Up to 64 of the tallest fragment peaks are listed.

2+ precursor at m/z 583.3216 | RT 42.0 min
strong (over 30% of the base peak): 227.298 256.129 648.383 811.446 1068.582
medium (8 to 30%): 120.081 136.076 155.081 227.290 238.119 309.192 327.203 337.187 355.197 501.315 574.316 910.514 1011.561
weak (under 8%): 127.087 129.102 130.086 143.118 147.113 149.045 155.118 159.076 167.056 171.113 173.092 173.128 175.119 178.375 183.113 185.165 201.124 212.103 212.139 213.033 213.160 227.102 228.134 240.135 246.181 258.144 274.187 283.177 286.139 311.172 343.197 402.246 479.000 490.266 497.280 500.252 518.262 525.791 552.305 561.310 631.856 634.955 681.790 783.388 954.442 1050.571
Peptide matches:
1. PGTVYFVQVR, 99%
Precursor error: -0.4 ppm
Intensity explained: 74%
Bond coverage: 9 of 9
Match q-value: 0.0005
Protein: Cytokine receptor-like factor 1 (CRLF1, O75462)
Location: 303-312
Protein's organism: Homo sapiens
Measured neutral mass: 1164.629 Da
Peak assignments: 175.119 = y1 | 274.187 = y2 | 402.246 = y3 | 501.315 = y4 | 648.383 = y5 | 811.446 = y6 | 910.514 = y7 | 1011.561 = y8 | 1068.582 = y9 | 155.081 = b2 | 256.129 = b3 | 355.197 = b4 | 518.262 = b5 | 497.280 = y8-H2O²⁺ | 1050.571 = y9-H2O | 525.791 = y9-H2O²⁺ | 238.119 = b3-H2O | 337.187 = b4-H2O | 500.252 = b5-H2O | 127.087 = a2 | 228.134 = a3 | 327.203 = a4 | 490.266 = a5 | 574.316 = prec-H2O²⁺ | 159.076 = int GT | 173.128 = int TV-CO | 183.113 = int TV-H2O | 201.124 = int TV | 240.135 = int GTV-H2O | 258.144 = int GTV | 120.081 = imm(F) | 136.076 = imm(Y)

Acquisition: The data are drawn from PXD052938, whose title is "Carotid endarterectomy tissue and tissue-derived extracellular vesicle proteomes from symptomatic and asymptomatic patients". The sample under study is from Homo sapiens. Proteolytic enzyme: trypsin. MS instrument: Orbitrap Exploris 480 | fragmentation: HCD.